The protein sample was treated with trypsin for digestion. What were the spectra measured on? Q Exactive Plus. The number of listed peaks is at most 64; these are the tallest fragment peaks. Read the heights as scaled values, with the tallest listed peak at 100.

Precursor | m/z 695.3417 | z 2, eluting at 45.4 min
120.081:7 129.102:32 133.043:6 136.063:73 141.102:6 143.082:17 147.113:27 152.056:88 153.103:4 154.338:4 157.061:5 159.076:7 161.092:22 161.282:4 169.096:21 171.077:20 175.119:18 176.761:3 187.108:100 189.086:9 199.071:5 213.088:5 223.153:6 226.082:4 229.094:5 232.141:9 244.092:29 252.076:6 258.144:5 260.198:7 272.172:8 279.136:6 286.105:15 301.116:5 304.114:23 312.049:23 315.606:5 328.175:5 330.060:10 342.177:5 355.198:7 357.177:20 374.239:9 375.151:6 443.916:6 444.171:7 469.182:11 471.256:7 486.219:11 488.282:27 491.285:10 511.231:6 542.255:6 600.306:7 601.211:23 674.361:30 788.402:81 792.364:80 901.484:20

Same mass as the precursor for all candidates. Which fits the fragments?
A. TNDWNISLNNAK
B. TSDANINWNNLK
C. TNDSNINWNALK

Option: B; peptide: TSDANINWNNLK. b and y ions matched: 1 for A, 10 for B and 2 for C.

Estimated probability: 99%
Assignments:
  147.113 y1
  260.198 y2
  374.239 y3
  488.282 y4
  674.361 y5
  788.402 y6
  901.484 y7
  189.086 b2
  304.114 b3
  375.151 b4
  129.102 y1-H2O
  471.256 y4-NH3
  171.077 b2-H2O
  286.105 b3-H2O
  161.092 a2
  301.116 int DAN
  342.177 int NIN